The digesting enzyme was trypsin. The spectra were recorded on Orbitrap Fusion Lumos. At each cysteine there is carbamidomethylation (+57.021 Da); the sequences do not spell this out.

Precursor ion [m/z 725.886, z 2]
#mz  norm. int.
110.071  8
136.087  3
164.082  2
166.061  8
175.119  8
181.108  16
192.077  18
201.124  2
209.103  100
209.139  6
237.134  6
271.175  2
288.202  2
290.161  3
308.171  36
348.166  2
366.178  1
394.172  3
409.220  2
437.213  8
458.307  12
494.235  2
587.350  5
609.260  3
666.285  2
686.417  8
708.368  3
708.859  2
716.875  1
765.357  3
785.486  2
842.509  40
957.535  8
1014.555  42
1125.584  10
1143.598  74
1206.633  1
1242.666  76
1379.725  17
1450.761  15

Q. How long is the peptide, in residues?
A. The peptide is 14 residues long.

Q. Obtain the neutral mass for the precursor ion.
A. A neutral mass of 1449.757 Da follows from (m/z − 1.00728) × 2.

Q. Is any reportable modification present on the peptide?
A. No, nothing to report.

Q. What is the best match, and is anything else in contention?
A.
- AHVEGDGVVEGIIR, probability 99%

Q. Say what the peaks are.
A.
209.103 → b2
1242.666 → y12
1143.598 → y11
1014.555 → y10
842.509 → y8
308.171 → b3
1379.725 → y13
181.108 → a2
1450.761 → prec
458.307 → y4
1125.584 → y11-H2O
110.071 → immonium H
957.535 → y9
686.417 → y6
175.119 → y1
437.213 → b4
237.134 → internal HV
209.139 → internal HV-CO
587.350 → y5
609.260 → b6
290.161 → b3-H2O
765.357 → b8
666.285 → b7
348.166 → internal HVE-H2O
271.175 → y2-NH3
785.486 → y7
288.202 → y2
409.220 → a4
494.235 → b5
716.875 → prec-H2O++
366.178 → internal HVE

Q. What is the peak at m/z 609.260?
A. Ion: b6. m/z: 609.260. Corresponds to the first 6 residues (AHVEGD), charge 1+.

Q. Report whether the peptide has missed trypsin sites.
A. No missed cleavages.